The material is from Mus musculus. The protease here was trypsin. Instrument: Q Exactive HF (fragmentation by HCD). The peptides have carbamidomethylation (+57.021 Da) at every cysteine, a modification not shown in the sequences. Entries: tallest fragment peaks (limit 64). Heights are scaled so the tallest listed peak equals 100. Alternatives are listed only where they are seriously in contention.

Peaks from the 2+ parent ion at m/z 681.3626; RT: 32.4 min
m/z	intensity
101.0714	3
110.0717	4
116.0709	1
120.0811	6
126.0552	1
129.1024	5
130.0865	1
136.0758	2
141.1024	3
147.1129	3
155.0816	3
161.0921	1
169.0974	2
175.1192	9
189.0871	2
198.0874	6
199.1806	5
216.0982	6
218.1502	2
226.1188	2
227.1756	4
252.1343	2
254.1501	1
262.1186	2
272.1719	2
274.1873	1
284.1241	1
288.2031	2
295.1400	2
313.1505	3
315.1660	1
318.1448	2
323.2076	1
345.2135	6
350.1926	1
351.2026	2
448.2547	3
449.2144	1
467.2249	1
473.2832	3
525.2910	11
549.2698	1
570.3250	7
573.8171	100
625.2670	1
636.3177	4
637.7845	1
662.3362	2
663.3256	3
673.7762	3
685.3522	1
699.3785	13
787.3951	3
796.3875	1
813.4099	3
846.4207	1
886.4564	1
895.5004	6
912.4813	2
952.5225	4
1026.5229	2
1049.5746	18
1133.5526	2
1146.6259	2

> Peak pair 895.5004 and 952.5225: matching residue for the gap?
They sit 57.0221 apart, and that matches glycine (G) (residue mass 57.0215).

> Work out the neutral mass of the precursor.
1360.711 Da, the result of (m/z minus 1.00728) times 2.

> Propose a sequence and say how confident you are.
GSAPPGPVPEGQIR
Match confidence: 99%

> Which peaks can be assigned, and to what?
y1 (175.1192) | y2 (288.2031) | y4 (473.2832) | y6 (699.3785) | y8 (895.5004) | y8^2+ (448.2547) | y9 (952.5225) | y10 (1049.5746) | y10^2+ (525.2910) | y11 (1146.6259) | y11^2+ (573.8171) | b3 (216.0982) | b4 (313.1505) | b6 (467.2249) | b3-18 (198.0874) | b4-18 (295.1400) | b6-18 (449.2144) | internal-AP-28 (141.1024) | internal-PG (155.0816) | internal-AP (169.0974) | internal-PPG (252.1343) | internal-GPV (254.1501) | internal-PEG (284.1241) | internal-PGPV (351.2026) | imm Q (101.0714)